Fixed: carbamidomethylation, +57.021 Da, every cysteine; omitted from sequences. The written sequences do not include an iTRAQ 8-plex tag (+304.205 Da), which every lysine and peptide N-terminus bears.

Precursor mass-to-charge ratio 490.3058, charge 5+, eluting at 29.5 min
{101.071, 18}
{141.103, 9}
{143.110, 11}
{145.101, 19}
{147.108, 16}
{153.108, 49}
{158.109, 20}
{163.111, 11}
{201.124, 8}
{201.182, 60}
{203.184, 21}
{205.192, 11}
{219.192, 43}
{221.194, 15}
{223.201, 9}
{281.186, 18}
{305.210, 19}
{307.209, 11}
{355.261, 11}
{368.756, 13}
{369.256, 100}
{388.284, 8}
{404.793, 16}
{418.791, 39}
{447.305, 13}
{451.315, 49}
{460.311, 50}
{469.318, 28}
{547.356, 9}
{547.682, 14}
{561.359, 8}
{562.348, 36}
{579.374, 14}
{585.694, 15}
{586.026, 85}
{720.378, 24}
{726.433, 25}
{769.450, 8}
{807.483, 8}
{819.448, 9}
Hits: {"KVTVGKDDIQK": 0.90}
Precursor mass error: -10.9 ppm
Matched intensity: 54%
Bonds covered: 8 of 10
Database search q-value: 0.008
Order not shown by the fragments: V4-G5, K6-D7
Explained peaks:
451.315	y1
579.374	y2
807.483	y4
369.256	b1++
418.791	b2++
469.318	b3++
547.356	b5++
547.682	b7+++
586.026	b8+++
561.359	y2-H2O
562.348	y2-NH3
460.311	b3-H2O++
201.124	internal VT
720.378	internal GKDD
101.071	imm. Q
305.210	tag ion

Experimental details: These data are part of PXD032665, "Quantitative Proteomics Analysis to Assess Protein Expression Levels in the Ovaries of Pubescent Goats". The sample was sourced from Capra hircus. Sample conditions: strain: Anhui white goat; material: ovary; itraq mix: prepubertal and pubertal ovaries. The digest was prepared with trypsin. Instrument | Q Exactive HF.